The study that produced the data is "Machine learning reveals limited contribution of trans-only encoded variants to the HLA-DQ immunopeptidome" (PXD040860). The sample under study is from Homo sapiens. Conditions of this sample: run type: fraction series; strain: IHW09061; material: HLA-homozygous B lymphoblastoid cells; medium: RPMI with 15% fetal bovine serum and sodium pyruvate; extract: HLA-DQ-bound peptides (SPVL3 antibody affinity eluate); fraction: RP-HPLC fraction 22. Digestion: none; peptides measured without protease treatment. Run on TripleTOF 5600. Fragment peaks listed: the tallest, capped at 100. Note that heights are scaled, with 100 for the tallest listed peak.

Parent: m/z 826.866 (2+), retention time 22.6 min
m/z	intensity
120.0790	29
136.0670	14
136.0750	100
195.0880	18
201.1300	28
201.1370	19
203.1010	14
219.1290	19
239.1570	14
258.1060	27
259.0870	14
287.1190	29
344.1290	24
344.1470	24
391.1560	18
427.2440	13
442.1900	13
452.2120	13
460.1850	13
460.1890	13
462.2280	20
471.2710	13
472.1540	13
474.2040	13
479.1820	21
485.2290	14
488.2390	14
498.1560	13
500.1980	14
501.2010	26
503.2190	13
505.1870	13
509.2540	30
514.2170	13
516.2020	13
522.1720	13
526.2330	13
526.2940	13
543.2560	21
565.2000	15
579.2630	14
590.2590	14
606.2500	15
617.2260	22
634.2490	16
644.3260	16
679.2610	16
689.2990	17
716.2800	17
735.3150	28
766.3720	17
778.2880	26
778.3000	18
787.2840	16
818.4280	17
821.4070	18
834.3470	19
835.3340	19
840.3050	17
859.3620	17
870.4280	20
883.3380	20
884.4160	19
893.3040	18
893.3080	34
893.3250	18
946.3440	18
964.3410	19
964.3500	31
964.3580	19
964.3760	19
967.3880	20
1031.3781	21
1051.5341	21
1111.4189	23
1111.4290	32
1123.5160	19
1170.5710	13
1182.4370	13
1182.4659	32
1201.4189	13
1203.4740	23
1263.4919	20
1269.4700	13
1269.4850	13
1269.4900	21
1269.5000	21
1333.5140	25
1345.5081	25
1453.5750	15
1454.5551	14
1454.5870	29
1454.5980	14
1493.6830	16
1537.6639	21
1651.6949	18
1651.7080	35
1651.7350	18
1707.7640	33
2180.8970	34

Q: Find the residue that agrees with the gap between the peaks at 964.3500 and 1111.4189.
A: The spacing of 147.0689 matches phenylalanine (F), whose residue mass is 147.0684.

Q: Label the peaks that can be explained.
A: 287.1190 is y2, 344.1470 is y3, 516.2020 is y5, 778.2880 is y7, 893.3080 is y8, 964.3500 is y9, 1111.4189 is y10, 1182.4659 is y11, 1269.4850 is y12, 1454.5551 is y14, 471.2710 is b5, 946.3440 is y9-H2O, 120.0790 is imm F

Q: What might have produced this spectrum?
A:
#1 VVGQSAFADFDGDGHM (99%)